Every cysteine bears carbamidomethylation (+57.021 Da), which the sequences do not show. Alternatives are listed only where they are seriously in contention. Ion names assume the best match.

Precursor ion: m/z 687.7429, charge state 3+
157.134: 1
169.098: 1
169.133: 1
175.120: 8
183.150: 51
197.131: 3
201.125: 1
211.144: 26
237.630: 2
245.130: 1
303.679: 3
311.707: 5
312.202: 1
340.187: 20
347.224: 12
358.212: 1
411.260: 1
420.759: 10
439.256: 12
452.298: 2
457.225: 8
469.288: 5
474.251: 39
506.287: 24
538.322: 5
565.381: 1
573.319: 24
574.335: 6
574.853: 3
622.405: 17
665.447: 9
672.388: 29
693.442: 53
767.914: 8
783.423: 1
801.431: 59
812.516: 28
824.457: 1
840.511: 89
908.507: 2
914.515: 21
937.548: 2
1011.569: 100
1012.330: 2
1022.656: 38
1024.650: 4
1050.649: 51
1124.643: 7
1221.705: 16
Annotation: y1 = 175.12, y4 = 474.25, y4 2+ = 237.63, y5 = 573.32, y6 = 672.39, y7 = 801.43, y8 = 914.52, y9 = 1011.57, y9 2+ = 506.29, y10 = 1124.64, y11 = 1221.71, b4 = 452.30, b5 = 565.38, b6 = 622.41, b6 2+ = 311.71, b7 = 693.44, b7 2+ = 347.22, b8 = 840.51, b8 2+ = 420.76, b9 2+ = 469.29, b10 = 1050.65, y4-NH3 = 457.23, y7-H2O = 783.42, a7 = 665.45, a8 = 812.52, a10 = 1022.66, VP-CO internal = 169.13, PL-CO internal = 183.15, VP internal = 197.13, PL internal = 211.14, FP internal = 245.13, PIE internal = 340.19, FPL internal = 358.21, PIEV internal = 439.26, PIEVV internal = 538.32
Match: RVPVLGAFPLPIEVVPMAR (confidence 0.99)
Modified residues: none
Chemical formula: C97H161N25O22S
Theoretical neutral mass: 2060.1969 Da
Precursor mass error: +4.8 ppm
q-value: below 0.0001
Measured neutral mass: 2060.207 Da
Residues whose order the peaks leave open: R1-V4, P16-A18

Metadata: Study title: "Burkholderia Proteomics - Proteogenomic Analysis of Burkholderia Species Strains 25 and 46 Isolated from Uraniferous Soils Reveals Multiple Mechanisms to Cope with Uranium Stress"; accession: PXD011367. The sample under study is from Burkholderia sp. H5.7(2011). Digestion protease: trypsin. Recorded on Q Exactive.